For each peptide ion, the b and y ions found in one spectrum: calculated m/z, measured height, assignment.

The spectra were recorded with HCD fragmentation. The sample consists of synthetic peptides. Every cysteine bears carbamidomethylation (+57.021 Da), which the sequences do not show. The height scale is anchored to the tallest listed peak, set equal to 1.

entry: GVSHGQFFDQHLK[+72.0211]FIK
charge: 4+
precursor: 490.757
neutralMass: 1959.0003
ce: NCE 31
data:
  147.11: 1.00  # y1+
  157.10: 0.32  # b2+
  244.13: 0.02  # b3+
  260.20: 0.19  # y2+
  283.64: 0.02  # b6++
  357.17: 0.08  # b7++
  407.27: 0.20  # y3+
  429.27: 0.16  # y6++
  438.21: 0.02  # b5+
  488.22: 0.04  # b9++
  493.30: 0.31  # y7++
  527.28: 0.01  # y12+++
  550.81: 0.23  # y8++
  552.25: 0.01  # b10++
  566.27: 0.08  # b6+
  572.97: 0.27  # y13+++
  601.98: 0.29  # y14+++
  607.38: 0.11  # y4+
  624.34: 0.40  # y9++
  635.00: 0.09  # y15+++
  677.32: 0.08  # b12++
  697.88: 0.17  # y10++
  713.34: 0.12  # b7+
  720.47: 0.30  # y5+
  761.91: 0.02  # y11++
  790.42: 0.37  # y12++
  857.52: 0.14  # y6+
  902.46: 0.01  # y14++
  985.58: 0.06  # y7+
  1100.61: 0.07  # y8+
  1394.75: 0.03  # y10+

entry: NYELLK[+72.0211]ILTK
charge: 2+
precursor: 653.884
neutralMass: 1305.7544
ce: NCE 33
data:
  147.11: 0.27  # y1+
  248.16: 0.21  # y2+
  278.11: 0.42  # b2+
  361.24: 0.21  # y3+
  407.16: 0.34  # b3+
  417.22: 0.07  # b6++
  474.33: 0.26  # y4+
  520.24: 0.08  # b4+
  674.44: 0.30  # y5+
  787.53: 0.38  # y6+
  833.44: 1.00  # b6+
  900.61: 0.43  # y7+
  946.52: 0.05  # b7+
  1029.66: 0.48  # y8+

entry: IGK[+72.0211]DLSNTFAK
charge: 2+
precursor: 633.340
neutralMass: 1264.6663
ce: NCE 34
data:
  147.11: 0.73  # y1+
  171.11: 0.18  # b2+
  218.15: 0.36  # y2+
  365.22: 0.27  # y3+
  371.23: 0.33  # b3+
  451.23: 0.08  # b8++
  466.27: 0.12  # y4+
  486.26: 0.23  # b4+
  548.29: 0.11  # y9++
  560.29: 0.48  # b10++
  580.31: 0.10  # y5+
  667.34: 0.53  # y6+
  780.43: 0.52  # y7+
  895.45: 1.00  # y8+
  1095.57: 0.21  # y9+
  1119.57: 0.28  # b10+
  1152.59: 0.71  # y10+